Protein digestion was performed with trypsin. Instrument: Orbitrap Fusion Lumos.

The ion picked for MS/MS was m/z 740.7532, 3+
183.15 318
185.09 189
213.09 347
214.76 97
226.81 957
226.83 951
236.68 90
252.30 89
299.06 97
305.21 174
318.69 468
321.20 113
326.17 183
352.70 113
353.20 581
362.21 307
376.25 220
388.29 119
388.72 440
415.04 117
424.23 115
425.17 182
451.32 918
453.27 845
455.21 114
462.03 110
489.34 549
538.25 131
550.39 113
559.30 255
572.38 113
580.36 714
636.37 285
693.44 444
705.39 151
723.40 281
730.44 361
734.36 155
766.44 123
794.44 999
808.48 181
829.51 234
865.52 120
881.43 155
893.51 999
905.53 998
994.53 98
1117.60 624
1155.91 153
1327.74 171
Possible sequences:
1. (tmtpro)-ALM(ox)SAVPIPDPDLEK(tmtpro), 0.99
Modifications: a TMTpro tag on the N-terminus, oxidation on M3 and a TMTpro tag on K15
Molecular formula: C87[13C]14H168N18[15N]4O30S
Error: +0.4 ppm
Bond coverage: 12 of 14
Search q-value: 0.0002
Precursor neutral mass: 2219.238 Da
Fragment assignments: int PD-CO 185.09, int PD 213.09, intact tag 305.21, int IPD 326.17, b1 376.25, int PDPD 425.17, y1 451.32, y5^2 453.27, int PDLE 455.21, b2 489.34, int PDPDL 538.25, y7^2 559.30, y2 580.36, b3 636.37, y3 693.44, b4-H2O 705.39, b4 723.40, b5-CH4SO 730.44, a5 766.44, b5 794.44, y4 808.48, b6-CH4SO 829.51, a6 865.52, b6 893.51, y5 905.53, y7 1117.60, y9 1327.74